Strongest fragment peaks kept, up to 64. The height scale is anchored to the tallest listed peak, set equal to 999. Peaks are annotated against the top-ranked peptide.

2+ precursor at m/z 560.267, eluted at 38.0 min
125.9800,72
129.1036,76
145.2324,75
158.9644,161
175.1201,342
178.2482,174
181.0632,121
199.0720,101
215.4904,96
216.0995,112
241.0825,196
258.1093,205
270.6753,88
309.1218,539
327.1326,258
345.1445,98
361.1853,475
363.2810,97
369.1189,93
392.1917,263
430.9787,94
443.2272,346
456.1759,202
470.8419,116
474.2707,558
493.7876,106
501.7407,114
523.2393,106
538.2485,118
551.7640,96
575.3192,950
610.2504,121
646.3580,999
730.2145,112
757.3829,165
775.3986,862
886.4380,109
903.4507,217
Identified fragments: 175.1201 -> y1 +R, 361.1853 -> y3 +AD, 474.2707 -> y4 +L, 575.3192 -> y5 +T, 646.3580 -> y6 +A, 775.3986 -> y7 +E, 903.4507 -> y8 +Q, 345.1445 -> b3 +ESQ, 757.3829 -> y7-18, 886.4380 -> y8-17, 443.2272 -> y8-18^2, 199.0720 -> b2-18, 327.1326 -> b3-18, 456.1759 -> b4-18, 216.0995 -> int. SQ, 258.1093 -> int. QE
Possible identities:
* ESQEATLADR: 99%
Calculated mass: 1118.5204 Da
Share of listed intensity explained: 66%
Backbone bonds with an ion: 7 of 9
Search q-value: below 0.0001
Source protein: Ubiquitin carboxyl-terminal hydrolase 47 (CELE_T05H10.1, Q22240)
Species: Caenorhabditis elegans
Residues the ladder does not order: E1-S2, A8-D9

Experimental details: Sample organism: Caenorhabditis elegans. Recorded for this sample: material: whole body; genotype: wild type; treatment: Pseudomonas lurida MYb11; time: 12 h post L4 (young adult); medium: peptone-free medium plates. Peptides were produced with trypsin as the protease. Fragmentation by HCD; spectra measured on Orbitrap Fusion Lumos.